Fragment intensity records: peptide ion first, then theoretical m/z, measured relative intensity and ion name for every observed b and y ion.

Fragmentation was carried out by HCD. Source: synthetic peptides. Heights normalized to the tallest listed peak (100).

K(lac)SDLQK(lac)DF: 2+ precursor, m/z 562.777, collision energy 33
166.086	12	y1
281.113	10	y2
288.155	4	b2
403.182	12	b3
422.724	41	b6²⁺
516.266	9	b4
609.288	5	y4
644.325	12	b5
844.441	100	b6

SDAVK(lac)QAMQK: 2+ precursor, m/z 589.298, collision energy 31
147.113	53	y1
203.066	65	b2
274.103	100	b3
275.171	15	y2
373.172	16	b4
386.695	1	b7²⁺
403.215	33	y6²⁺
406.212	23	y3
452.750	10	y7²⁺
477.249	26	y4
488.268	1	y8²⁺
573.288	24	b5
605.308	46	y5
772.384	8	b7
805.424	100	y6
904.492	38	y7
975.529	26	y8
1031.483	1	b9

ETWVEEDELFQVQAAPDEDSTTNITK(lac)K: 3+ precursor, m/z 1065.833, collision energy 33
347.229	31	y2
417.177	34	b3
448.277	18	y3
675.404	26	y5
710.844	21	y12²⁺
964.531	22	y8
1131.484	28	b9
1208.600	29	y10
1278.552	50	b10
1420.680	100	y12
1491.717	30	y13

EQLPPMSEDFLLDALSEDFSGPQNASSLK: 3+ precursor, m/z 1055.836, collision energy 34
147.113	25	y1
258.108	100	b2
260.197	20	y2
347.229	26	y3
371.193	21	b3
422.730	14	y8²⁺
434.261	40	y4
505.298	35	y5
619.341	33	y6
747.400	10	y7
844.452	35	y8
901.474	70	y9
988.506	61	y10
1027.440	12	b9
1135.574	16	y11
1174.509	20	b10
1250.601	19	y12
1287.593	14	b11
1379.644	13	y13
1466.676	25	y14

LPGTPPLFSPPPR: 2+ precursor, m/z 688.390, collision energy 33
175.119	20	y1
211.144	17	b2
268.166	7	b3
369.213	17	b4
455.761	10	y8²⁺
466.277	22	y4
504.287	100	y9²⁺
553.309	18	y5
631.848	5	y12²⁺
700.378	22	y6
813.462	10	y7
910.503	43	b9
910.515	43	y8
1007.556	87	b10
1007.567	87	y9
1108.615	4	y10
1165.636	26	y11
1262.689	4	y12

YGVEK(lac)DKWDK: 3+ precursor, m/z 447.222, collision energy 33
147.113	59	y1
221.092	35	b2
262.140	53	y2
288.661	2	y4²⁺
320.160	3	b3
446.232	31	y6²⁺
448.219	61	y3
510.753	45	y7²⁺
560.288	22	y8²⁺
576.314	51	y4
588.798	71	y9²⁺
691.341	62	y5
764.346	3	b6
891.457	80	y6
892.441	34	b7
1020.500	100	y7

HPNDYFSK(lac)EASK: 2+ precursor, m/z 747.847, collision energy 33
147.113	29	y1
234.145	30	y2
235.119	100	b2
305.182	32	y3
434.225	15	y4
464.189	6	b4
634.341	11	y5
679.317	30	y11²⁺
721.373	29	y6
861.353	8	b7
868.441	26	y7
1031.504	16	y8
1061.469	7	b8
1146.531	32	y9
1190.511	8	b9
1260.574	41	y10
1261.548	19	b10
1357.627	43	y11

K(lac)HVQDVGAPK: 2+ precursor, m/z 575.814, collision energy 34
147.113	12	y1
244.166	100	y2
372.224	4	y4
565.309	2	b4
680.336	2	b5
779.405	6	b6
907.463	5	b8

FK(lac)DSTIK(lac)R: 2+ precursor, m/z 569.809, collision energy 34
175.119	26	y1
348.192	12	b2
375.235	7	y2
463.219	6	b3
488.319	5	y3
496.275	5	y7²⁺
589.367	7	y4
676.399	34	y5
791.426	100	y6
991.542	15	y7

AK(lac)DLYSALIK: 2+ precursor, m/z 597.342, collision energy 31
147.113	32	y1
260.197	17	y2
272.160	66	b2
373.281	12	y3
387.187	50	b3
404.252	1	y7²⁺
444.318	10	y4
467.748	1	b8²⁺
500.271	5	b4
524.290	1	b9²⁺
531.350	18	y5
561.824	6	y9²⁺
663.335	22	b5
694.413	32	y6
750.367	1	b6
807.497	22	y7
821.404	2	b7
922.524	100	y8
934.488	2	b8
1122.641	2	y9